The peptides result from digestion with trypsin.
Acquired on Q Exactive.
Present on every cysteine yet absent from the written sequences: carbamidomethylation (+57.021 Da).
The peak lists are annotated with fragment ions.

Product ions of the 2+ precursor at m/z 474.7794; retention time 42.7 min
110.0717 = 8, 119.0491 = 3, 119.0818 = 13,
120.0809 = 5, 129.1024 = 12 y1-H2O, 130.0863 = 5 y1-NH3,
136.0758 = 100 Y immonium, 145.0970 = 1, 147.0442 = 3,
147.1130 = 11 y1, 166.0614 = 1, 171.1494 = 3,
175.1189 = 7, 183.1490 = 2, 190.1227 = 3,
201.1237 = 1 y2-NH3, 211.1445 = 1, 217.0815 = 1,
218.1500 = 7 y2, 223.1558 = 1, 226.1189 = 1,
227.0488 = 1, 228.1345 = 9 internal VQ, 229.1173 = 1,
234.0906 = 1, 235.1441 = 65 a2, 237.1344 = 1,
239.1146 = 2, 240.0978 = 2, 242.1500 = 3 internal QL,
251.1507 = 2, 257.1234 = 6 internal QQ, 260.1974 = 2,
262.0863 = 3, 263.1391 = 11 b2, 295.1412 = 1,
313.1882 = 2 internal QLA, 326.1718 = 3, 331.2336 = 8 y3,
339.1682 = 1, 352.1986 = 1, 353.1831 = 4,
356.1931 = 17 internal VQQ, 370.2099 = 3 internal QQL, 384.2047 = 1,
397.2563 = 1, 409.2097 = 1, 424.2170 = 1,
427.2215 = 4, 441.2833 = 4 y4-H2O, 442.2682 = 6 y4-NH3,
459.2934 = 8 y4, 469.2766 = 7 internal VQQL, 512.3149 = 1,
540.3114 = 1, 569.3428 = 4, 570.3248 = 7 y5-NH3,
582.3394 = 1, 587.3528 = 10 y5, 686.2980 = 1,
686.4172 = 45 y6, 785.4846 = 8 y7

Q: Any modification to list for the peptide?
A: Negative.

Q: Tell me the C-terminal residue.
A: K (lysine).

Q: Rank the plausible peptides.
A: YVVQQLAK
ID confidence: very strong, 99%

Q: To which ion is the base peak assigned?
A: Peak at m/z 136.0758, assigned Y immonium: the immonium ion of tyrosine.

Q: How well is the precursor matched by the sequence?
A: The calculated m/z comes out at 474.7793, for an error of +0.2 ppm.

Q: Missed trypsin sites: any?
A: No missed cleavages.